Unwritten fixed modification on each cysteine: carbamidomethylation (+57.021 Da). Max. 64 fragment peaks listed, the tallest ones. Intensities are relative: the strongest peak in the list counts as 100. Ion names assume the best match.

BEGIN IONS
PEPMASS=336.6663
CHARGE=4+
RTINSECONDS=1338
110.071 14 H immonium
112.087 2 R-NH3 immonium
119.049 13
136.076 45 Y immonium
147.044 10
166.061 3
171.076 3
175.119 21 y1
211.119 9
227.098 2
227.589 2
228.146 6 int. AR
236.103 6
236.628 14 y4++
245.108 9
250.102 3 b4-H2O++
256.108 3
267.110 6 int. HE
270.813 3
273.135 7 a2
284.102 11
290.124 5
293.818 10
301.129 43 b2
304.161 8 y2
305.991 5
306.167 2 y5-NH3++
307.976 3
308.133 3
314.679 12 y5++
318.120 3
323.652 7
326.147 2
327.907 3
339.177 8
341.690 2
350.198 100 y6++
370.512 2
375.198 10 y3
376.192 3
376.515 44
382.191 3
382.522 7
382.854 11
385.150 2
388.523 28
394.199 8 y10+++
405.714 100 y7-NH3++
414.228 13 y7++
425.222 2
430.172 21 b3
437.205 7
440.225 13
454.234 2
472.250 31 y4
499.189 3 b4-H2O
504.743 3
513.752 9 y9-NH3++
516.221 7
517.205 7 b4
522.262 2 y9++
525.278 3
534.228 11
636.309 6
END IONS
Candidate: YHESQARPAER
Confidence: secure
Could also be: none found
Error: -1.3 ppm | Protein: Arginine-hydroxylase NDUFAF5, mitochondrial (NDUFAF5, Q5TEU4) | Residues: 311-321 | Organism: Homo sapiens | Measured neutral mass: 1342.636 Da | Order not fixed by the main ion series: none

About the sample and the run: The sample under study is from Homo sapiens. enzyme=trypsin. Ions fragmented via HCD.